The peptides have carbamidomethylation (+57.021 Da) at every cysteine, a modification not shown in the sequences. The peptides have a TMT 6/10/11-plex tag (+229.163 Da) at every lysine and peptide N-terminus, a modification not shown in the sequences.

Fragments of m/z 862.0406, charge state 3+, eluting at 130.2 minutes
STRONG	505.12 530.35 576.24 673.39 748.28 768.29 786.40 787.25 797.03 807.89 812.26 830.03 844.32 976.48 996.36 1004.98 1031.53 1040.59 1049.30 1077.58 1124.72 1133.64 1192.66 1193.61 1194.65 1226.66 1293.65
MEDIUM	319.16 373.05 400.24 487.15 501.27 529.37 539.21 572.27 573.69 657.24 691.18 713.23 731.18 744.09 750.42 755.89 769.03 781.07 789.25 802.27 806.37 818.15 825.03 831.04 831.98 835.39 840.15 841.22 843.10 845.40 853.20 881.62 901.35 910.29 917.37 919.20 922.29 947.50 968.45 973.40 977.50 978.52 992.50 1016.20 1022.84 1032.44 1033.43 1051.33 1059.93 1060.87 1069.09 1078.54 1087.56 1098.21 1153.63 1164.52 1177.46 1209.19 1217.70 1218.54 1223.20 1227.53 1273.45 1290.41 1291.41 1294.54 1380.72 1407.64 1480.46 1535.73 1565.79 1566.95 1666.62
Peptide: DNLTLW[+3.9949]TSENQGDEGDAGEGEN, 0.90
Share of listed intensity explained: 55%
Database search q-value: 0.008
Source protein: 14-3-3 protein beta/alpha (Ywhab, Q9CQV8)
Protein's organism: Mus musculus
Precursor neutral mass: 2583.100 Da
Residues the ladder does not order: D1-L3, D13-E14, G20-E21
Peak assignments: 319.16 = y3 | 487.15 = y5-H2O | 505.12 = y5 | 572.27 = b3 | 576.24 = y6 | 673.39 = b4 | 691.18 = y7 | 731.18 = y8-NH3 | 748.28 = y8 | 768.29 = b11^2+ | 786.40 = b5 | 787.25 = b5 isotope | 797.03 = b12^2+ | 919.20 = b14^2+ | 947.50 = b15^2+ | 976.48 = b6 | 977.50 = b6 isotope | 1004.98 = b16^2+ | 1031.53 = b17-H2O^2+ | 1040.59 = b17^2+ | 1049.30 = y11 | 1059.93 = b18-H2O^2+ | 1069.09 = b18^2+ | 1077.58 = b7 | 1078.54 = b7 isotope | 1124.72 = b19-H2O^2+ | 1133.64 = b19^2+ | 1164.52 = b8 | 1177.46 = y12 | 1217.70 = b21-H2O^2+ | 1226.66 = b21^2+ | 1273.45 = y13-H2O | 1291.41 = y13 | 1293.65 = b9 | 1294.54 = b9 isotope | 1407.64 = b10 | 1535.73 = b11

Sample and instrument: Source species: Mus musculus. Whole eyes minus lens; reduction, alkylation, ethanol-chloroform precipitation, trypsin digestion, TMT11 labelling, pooled, high-pH reversed-phase fractionation into 12 fractions, SPS-MS3 on Orbitrap Fusion Lumos. The protease used was trypsin. Spectra were acquired by CID fragmentation; the instrument was Orbitrap Fusion Lumos. Fragment m/z values are accurate only to about 0.5.